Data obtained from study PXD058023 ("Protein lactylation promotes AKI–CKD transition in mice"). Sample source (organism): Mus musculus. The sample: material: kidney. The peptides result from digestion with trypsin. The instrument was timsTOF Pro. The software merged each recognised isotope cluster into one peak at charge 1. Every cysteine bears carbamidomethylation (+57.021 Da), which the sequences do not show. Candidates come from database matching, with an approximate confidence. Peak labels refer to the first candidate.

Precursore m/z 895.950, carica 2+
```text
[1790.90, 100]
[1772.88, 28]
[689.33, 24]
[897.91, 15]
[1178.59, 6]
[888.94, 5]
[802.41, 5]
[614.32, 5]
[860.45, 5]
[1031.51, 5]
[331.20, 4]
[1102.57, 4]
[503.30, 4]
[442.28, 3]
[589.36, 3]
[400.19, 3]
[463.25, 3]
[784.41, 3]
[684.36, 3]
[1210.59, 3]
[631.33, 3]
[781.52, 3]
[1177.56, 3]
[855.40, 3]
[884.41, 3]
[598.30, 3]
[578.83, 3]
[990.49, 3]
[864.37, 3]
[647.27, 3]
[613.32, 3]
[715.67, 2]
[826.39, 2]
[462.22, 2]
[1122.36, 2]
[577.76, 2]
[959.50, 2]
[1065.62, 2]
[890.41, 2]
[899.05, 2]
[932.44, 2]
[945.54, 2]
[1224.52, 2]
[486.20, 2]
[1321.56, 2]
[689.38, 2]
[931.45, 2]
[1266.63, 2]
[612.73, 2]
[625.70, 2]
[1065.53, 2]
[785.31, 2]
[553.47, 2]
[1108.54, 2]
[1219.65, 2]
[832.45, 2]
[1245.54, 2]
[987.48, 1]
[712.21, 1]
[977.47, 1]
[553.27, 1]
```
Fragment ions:
- 400.19: b_4
- 614.32: b_5
- 689.33: y_7
- 784.41: y_8-H2O
- 802.41: y_8
- 832.45: a_7
- 860.45: b_7
- 931.45: y_9
- 1102.57: b_9
- 1790.90: precursor
Sequences that fit:
- QDVGK(+86.04)FVELPGAEMGK, 40%
Observed mass: 1789.885 Da